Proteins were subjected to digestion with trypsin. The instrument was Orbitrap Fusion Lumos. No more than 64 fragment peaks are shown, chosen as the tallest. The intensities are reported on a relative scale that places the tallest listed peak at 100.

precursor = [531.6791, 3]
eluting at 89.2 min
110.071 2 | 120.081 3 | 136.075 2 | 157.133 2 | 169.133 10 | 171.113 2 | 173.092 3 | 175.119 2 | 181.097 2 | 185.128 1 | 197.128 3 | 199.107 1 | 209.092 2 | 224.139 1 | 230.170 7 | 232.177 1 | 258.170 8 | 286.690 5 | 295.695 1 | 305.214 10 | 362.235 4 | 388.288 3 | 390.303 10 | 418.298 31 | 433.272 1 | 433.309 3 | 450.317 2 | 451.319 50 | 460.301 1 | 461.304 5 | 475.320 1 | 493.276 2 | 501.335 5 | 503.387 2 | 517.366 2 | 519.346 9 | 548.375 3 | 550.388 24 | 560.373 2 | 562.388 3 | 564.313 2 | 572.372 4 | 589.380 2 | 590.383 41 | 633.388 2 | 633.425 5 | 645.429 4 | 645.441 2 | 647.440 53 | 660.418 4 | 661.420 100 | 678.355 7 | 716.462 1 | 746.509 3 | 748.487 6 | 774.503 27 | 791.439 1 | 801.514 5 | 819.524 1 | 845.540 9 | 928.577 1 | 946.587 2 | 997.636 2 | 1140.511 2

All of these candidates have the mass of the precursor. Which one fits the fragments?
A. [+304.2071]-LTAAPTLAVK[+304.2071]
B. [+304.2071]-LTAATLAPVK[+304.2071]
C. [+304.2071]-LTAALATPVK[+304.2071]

Which one? C, [+304.2071]-LTAALATPVK[+304.2071].

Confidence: 99%
Labelled peaks:
451.319	y1
550.388	y2
647.440	y3
748.487	y4
819.524	y5
418.298	b1
519.346	b2
590.383	b3
661.420	b4
774.503	b5
845.540	b6
946.587	b7
433.309	y1-H2O
801.514	y5-H2O
501.335	b2-H2O
572.372	b3-H2O
928.577	b7-H2O
390.303	a1
562.388	a3
633.425	a4
746.509	a5
157.133	internal AL-CO
169.133	internal PV-CO
171.113	internal TP-CO
173.092	internal TA
181.097	internal TP-H2O
185.128	internal AL
197.128	internal PV
199.107	internal TP
305.214	intact tag